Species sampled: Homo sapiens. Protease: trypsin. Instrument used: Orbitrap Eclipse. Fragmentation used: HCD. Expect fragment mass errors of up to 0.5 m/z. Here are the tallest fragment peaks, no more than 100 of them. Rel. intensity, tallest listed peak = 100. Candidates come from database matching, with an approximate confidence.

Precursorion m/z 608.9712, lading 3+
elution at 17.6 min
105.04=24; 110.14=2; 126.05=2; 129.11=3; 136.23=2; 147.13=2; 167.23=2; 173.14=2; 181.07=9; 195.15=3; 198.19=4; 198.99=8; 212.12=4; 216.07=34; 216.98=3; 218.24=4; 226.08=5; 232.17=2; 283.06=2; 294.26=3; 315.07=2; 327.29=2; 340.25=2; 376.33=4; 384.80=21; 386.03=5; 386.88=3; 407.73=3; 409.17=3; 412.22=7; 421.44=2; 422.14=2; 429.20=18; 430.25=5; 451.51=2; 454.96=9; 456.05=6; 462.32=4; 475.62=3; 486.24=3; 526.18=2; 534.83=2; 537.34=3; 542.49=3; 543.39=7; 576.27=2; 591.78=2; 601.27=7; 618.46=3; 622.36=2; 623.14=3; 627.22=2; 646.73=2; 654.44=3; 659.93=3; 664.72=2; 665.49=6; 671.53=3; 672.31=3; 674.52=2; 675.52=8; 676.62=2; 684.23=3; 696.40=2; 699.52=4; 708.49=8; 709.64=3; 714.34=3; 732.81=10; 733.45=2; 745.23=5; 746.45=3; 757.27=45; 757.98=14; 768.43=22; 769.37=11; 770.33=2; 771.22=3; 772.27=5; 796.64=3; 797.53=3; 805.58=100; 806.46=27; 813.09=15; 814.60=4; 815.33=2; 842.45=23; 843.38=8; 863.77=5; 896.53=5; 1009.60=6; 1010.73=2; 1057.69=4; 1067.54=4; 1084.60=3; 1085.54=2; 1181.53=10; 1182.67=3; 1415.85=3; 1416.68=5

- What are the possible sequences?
  SQPPPHGDLGAPQNPNAK
Assignment confidence: 99%

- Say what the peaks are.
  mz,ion
805.58,y16++
757.27,y15++
216.07,b2
768.43,y7
384.80,y7++
429.20,y4
769.37,y7 iso1
1181.53,y12
708.49,y14++
543.39,y5
1009.60,y10
896.53,y9
430.25,y4 iso1
218.24,y2
1057.69,b11
1182.67,y12 iso1
1415.85,y14
659.93,y13++
129.11,y1-H2O
110.14,imm. H
1010.73,y10 iso1
147.13,y1

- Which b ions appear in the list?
  b2 and b11.